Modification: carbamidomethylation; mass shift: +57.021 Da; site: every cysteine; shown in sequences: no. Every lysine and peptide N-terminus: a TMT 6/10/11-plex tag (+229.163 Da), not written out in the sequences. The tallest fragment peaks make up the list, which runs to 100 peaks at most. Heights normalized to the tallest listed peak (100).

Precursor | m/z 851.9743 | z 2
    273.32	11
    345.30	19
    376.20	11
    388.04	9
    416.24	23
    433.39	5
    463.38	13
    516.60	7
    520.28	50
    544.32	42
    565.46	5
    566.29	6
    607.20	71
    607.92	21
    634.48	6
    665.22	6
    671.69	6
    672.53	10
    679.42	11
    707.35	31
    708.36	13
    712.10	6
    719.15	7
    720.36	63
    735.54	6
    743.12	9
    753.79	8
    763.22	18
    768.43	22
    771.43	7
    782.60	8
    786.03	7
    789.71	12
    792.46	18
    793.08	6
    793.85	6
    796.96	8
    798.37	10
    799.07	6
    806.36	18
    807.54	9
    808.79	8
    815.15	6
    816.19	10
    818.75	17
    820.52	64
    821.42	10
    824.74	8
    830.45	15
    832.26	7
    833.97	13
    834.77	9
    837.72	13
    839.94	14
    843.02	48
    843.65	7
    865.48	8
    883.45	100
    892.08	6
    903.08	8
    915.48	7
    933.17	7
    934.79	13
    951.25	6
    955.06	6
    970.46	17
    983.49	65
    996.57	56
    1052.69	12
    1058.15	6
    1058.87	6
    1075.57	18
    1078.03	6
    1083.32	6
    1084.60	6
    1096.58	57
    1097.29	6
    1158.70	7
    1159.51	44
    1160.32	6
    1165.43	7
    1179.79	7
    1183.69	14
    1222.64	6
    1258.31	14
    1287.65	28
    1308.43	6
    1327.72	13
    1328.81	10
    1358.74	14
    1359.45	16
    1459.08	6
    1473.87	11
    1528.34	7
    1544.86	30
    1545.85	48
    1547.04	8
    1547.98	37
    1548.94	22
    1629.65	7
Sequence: DAQYLYLSGSK [almost certain, 99%]
Calculated mass: 1701.9343 Da
Precursor mass error: -0.2 ppm
Backbone bonds with an ion: 10 of 10
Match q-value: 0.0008
Order taken from the database: none
Assigned peaks:
ion	m/z
y1	376.20
y2	463.38
y3	520.28
y4	607.20
y5	720.36
y6	883.45
y7	996.57
y8	1159.51
y9	1287.65
y10	1358.74
b1	345.30
b2	416.24
b3	544.32
b4	707.35
b5	820.52
b6	983.49
b7	1096.58
b8	1183.69
b10	1327.72
y6-18	865.48
b9-18	1222.64
a4	679.42
a5	792.46
precursor-18^2	843.02
b4+i	708.36
b5+i	821.42
y8+i	1160.32
b10+i	1328.81

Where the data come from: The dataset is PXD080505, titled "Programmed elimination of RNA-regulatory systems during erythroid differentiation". Organisms in this study: Homo sapiens and Mus musculus. Sorted reticulocytes lysed in urea, reduced/alkylated, chloroform-methanol precipitated, Trypsin/LysC digested, TMT labeled, pooled, basic pH reversed-phase fractionated (12 fractions), nanoLC on Accucore C18, Orbitrap Lumos/Ascend with FAIMS in SPS-MS3 mode. Conditions of this sample: material: sorted blood reticulocytes; method: TMT multiplexed, SPS-MS3 with FAIMS; fraction: BPRP fraction 09. The digest was prepared with trypsin. The spectra were recorded with CID fragmentation. Low-resolution MS/MS; allow 0.5 m/z on fragment masses.